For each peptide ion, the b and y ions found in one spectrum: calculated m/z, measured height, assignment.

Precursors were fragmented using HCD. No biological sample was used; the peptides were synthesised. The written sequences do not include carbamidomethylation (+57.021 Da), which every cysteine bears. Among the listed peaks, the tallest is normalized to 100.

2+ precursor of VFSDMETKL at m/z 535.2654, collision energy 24
(132.102) 3 <y1>,
(247.144) 43 <b2>,
(260.197) 4 <y2>,
(334.176) 4 <b3>,
(361.245) 6 <y3>,
(449.203) 2 <b4>,
(469.718) 2 <b8^2+>,
(485.731) 7 <y8^2+>,
(490.287) 3 <y4>,
(580.244) 1 <b5>,
(621.328) 6 <y5>,
(709.286) 2 <b6>,
(736.355) 8 <y6>,
(810.334) 2 <b7>,
(823.387) 100 <y7>,
(938.429) 2 <b8>,
(970.455) 22 <y8>

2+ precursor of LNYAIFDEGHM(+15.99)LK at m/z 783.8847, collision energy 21
(147.113) 12 <y1>,
(228.134) 46 <b2>,
(260.197) 10 <y2>,
(391.198) 44 <b3>,
(407.232) 12 <y3>,
(462.235) 78 <b4>,
(544.291) 10 <y4>,
(553.271) 2 <y9^2+>,
(575.319) 39 <b5>,
(588.790) 12 <y10^2+>,
(601.313) 17 <y5>,
(670.321) 78 <y11^2+>,
(722.387) 7 <b6>,
(727.343) 34 <y12^2+>,
(730.355) 32 <y6>,
(837.414) 15 <b7>,
(845.382) 39 <y7>,
(966.457) 2 <b8>,
(992.451) 100 <y8>,
(1023.478) 2 <b9>,
(1105.535) 44 <y9>,
(1160.537) 7 <b10>,
(1176.572) 29 <y10>,
(1339.635) 12 <y11>,
(1420.657) 7 <b12>

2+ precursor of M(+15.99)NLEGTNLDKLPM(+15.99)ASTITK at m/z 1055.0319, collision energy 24
(864.450) 100 <y8>,
(924.493) 33 <y17^2+>,
(1105.629) 33 <y10>,
(1245.614) 67 <b11>

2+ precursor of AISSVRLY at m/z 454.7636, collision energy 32
(182.081) 2 <y1>,
(185.128) 10 <b2>,
(451.266) 3 <y3>,
(550.335) 5 <y4>,
(637.367) 11 <y5>,
(724.399) 100 <y6>,
(837.483) 1 <y7>

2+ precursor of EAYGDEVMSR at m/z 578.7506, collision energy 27
(175.119) 5 <y1>,
(201.087) 23 <b2>,
(262.151) 20 <y2>,
(364.150) 3 <b3>,
(393.191) 42 <y3>,
(478.711) 45 <y8^2+>,
(492.260) 31 <y4>,
(514.229) 2 <y9^2+>,
(621.302) 33 <y5>,
(736.329) 34 <y6>,
(764.310) 1 <b7>,
(793.351) 100 <y7>,
(956.414) 47 <y8>,
(1027.451) 3 <y9>

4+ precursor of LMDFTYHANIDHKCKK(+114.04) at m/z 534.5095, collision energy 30
(245.132) 10 <b2>,
(261.156) 11 <y1>,
(339.192) 3 <y4^2+>,
(360.159) 3 <b3>,
(389.251) 2 <y2>,
(407.721) 51 <y5^2+>,
(455.567) 6 <y10^3+>,
(465.235) 3 <y6^2+>,
(509.921) 5 <y11^3+>,
(543.604) 17 <y12^3+>,
(549.281) 13 <y3>,
(578.798) 4 <y8^2+>,
(592.626) 33 <y13^3+>,
(614.317) 27 <y9^2+>,
(625.627) 14 <b15^3+>,
(630.969) 100 <y14^3+>,
(674.649) 59 <y15^3+>,
(677.376) 10 <y4>,
(682.846) 51 <y10^2+>,
(764.378) 33 <y11^2+>,
(814.435) 6 <y5>,
(814.902) 36 <y12^2+>,
(888.436) 12 <y13^2+>,
(929.462) 3 <y6>,
(945.949) 14 <y14^2+>,
(1042.546) 2 <y7>

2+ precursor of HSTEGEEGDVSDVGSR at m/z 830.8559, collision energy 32
(175.119) 9 <y1>,
(225.098) 100 <b2>,
(319.172) 13 <y3>,
(326.146) 8 <b3>,
(418.241) 75 <y4>,
(455.188) 19 <b4>,
(512.210) 4 <b5>,
(533.268) 6 <y5>,
(620.300) 19 <y6>,
(641.253) 15 <b6>,
(719.368) 43 <y7>,
(770.295) 11 <b7>,
(827.317) 4 <b8>,
(834.395) 6 <y8>,
(891.417) 34 <y9>,
(942.344) 19 <b9>,
(1020.459) 32 <y10>,
(1041.412) 8 <b10>,
(1149.502) 8 <y11>,
(1206.523) 51 <y12>,
(1243.471) 23 <b12>,
(1335.566) 25 <y13>,
(1342.539) 4 <b13>,
(1436.614) 70 <y14>,
(1523.646) 57 <y15>

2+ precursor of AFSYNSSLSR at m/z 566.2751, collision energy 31
(175.119) 5 <y1>,
(219.113) 25 <b2>,
(262.151) 6 <y2>,
(306.145) 9 <b3>,
(375.235) 4 <y3>,
(413.706) 2 <y7^2+>,
(462.267) 11 <y4>,
(530.757) 2 <y9^2+>,
(549.299) 21 <y5>,
(663.342) 44 <y6>,
(826.405) 32 <y7>,
(913.437) 100 <y8>,
(1060.506) 2 <y9>

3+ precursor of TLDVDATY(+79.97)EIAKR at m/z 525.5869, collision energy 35
(175.119) 91 <y1>,
(215.139) 100 <b2>,
(303.214) 17 <y2>,
(330.166) 23 <b3>,
(374.251) 30 <y3>,
(480.731) 64 <y7^2+>,
(487.335) 20 <y4>,
(516.250) 27 <y8^2+>,
(573.763) 53 <y9^2+>,
(616.378) 19 <y5>,
(859.407) 60 <y6>,
(960.455) 64 <y7>,
(1031.492) 31 <y8>,
(1146.519) 61 <y9>

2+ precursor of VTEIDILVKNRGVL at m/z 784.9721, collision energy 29
(201.123) 26 <b2>,
(330.166) 44 <b3>,
(443.250) 15 <b4>,
(444.293) 7 <y4>,
(506.337) 22 <y9^2+>,
(558.277) 37 <b5>,
(558.336) 22 <y5>,
(563.851) 19 <y10^2+>,
(620.393) 41 <y11^2+>,
(641.380) 11 <b11^2+>,
(669.891) 11 <b12^2+>,
(671.361) 30 <b6>,
(684.914) 41 <y12^2+>,
(686.431) 78 <y6>,
(719.425) 26 <b13^2+>,
(735.438) 56 <y13^2+>,
(784.445) 56 <b7>,
(898.583) 100 <y8>,
(1011.667) 41 <y9>,
(1126.694) 78 <y10>,
(1239.778) 19 <y11>,
(1368.821) 19 <y12>

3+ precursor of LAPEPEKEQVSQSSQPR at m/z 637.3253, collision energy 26
(185.128) 8 <b2>,
(272.172) 5 <y2>,
(395.196) 1 <y7^2+>,
(487.262) 4 <y4>,
(574.294) 11 <y5>,
(637.319) 5 <b6>,
(702.353) 6 <y6>,
(712.357) 1 <b13^2+>,
(750.376) 100 <y13^2+>,
(789.385) 12 <y7>,
(814.897) 6 <y14^2+>,
(863.424) 28 <y15^2+>,
(888.453) 2 <y8>,
(898.942) 2 <y16^2+>,
(1016.512) 1 <y9>,
(1145.555) 1 <y10>